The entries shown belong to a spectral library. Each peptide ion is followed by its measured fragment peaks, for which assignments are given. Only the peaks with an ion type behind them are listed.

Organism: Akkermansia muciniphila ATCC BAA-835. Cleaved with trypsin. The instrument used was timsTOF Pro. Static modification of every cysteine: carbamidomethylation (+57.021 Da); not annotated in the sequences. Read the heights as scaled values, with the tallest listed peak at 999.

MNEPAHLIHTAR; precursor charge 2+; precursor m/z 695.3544
	(1389.701, 999) precursor
	(1015.576, 233) y9
	(847.488, 112) y7
	(710.429, 75) y6
	(572.813, 73) y10++
	(597.344, 62) y5
	(375.133, 61) b3
	(484.260, 42) y4
	(564.308, 32) y10-H2O++ isotope
	(563.806, 25) y10-H2O++
	(680.281, 24) b6
	(918.526, 22) y8
	(629.832, 22) y11++
	(652.286, 16) a6
	(246.091, 13) b2
	(621.326, 11) y11-NH3++
Estimated confidence: 0.99

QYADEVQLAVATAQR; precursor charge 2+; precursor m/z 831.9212
	(716.402, 999) y7
	(546.296, 966) y5
	(645.363, 629) y6
	(957.544, 474) y9
	(706.302, 446) b6
	(829.486, 362) y8
	(590.209, 344) b5-NH3
	(689.273, 327) b6-NH3
	(475.261, 240) y4
	(607.233, 198) b5
	(930.419, 194) b8-NH3
	(947.446, 185) b8
	(834.361, 183) b7
	(363.164, 168) b3
	(264.134, 154) a2
	(1056.612, 140) y10
	(374.213, 139) y3
	(461.167, 137) b4-NH3
	(292.130, 102) b2
	(1001.451, 100) b9-NH3
	(345.155, 93) b3-H2O
	(478.193, 91) b4
	(346.140, 73) b3-NH3
	(1018.485, 67) b9
	(678.304, 57) a6
	(940.515, 52) y9-NH3
Estimated confidence: 0.99

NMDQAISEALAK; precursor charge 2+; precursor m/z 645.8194
	(618.343, 999) y6
	(731.428, 760) y7
	(802.463, 756) y8
	(1290.639, 658) precursor
	(1045.549, 648) y10
	(930.521, 420) y9
	(560.210, 356) b5
	(361.116, 279) b3
	(489.174, 253) b4
	(636.816, 246) precursor-H2O++
	(402.270, 165) y4
	(531.313, 133) y5
	(246.091, 128) b2
	(543.185, 127) b5-NH3
	(1176.591, 121) y11
	(331.233, 93) y3
	(673.293, 92) b6
	(344.090, 80) b3-NH3
	(913.493, 70) y9-NH3
	(315.130, 66) int DQA
	(472.147, 65) b4-NH3
	(656.270, 63) b6-NH3
	(218.096, 62) a2
	(912.507, 60) y9-H2O
	(579.788, 51) y11-H2O++
	(229.065, 48) b2-NH3
	(288.118, 45) int SEA
	(244.092, 44) int DQ
	(532.213, 39) a5
	(461.177, 37) a4
	(760.323, 33) b7
	(218.151, 32) y2
	(513.299, 32) y5-H2O
	(514.766, 31) y10-NH3++
	(375.132, 30) int MDQ
Estimated confidence: 0.99

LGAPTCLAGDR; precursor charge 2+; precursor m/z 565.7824
	(889.417, 999) y8
	(960.450, 213) y9
	(1130.561, 203) precursor
	(691.317, 196) y6
	(792.365, 167) y7
	(1017.477, 103) y10
	(418.204, 87) y4
	(531.287, 74) y5
	(242.152, 38) b3
	(347.168, 36) y3
	(871.406, 26) y8-H2O
	(557.277, 24) precursor-H2O++ isotope
	(600.277, 22) b6
	(556.778, 21) precursor-H2O++
	(341.127, 16) int PTC-H2O
	(359.136, 15) int PTC
Estimated confidence: 0.99

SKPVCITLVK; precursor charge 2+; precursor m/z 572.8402
	(929.548, 999) y8
	(1144.674, 741) precursor
	(733.429, 101) y6
	(832.489, 89) y7
	(684.373, 71) int PVCITL
	(357.157, 54) int PVC
	(1057.637, 39) y9
	(216.136, 36) b2
	(460.312, 35) y4
	(470.239, 35) int PVCI
	(899.500, 28) b8
	(564.335, 22) precursor-NH3++
	(359.268, 21) y3
	(786.414, 16) b7
	(313.188, 13) b3
	(246.186, 12) y2
	(911.546, 12) y8-H2O
	(768.407, 12) b7-H2O
Estimated confidence: 0.99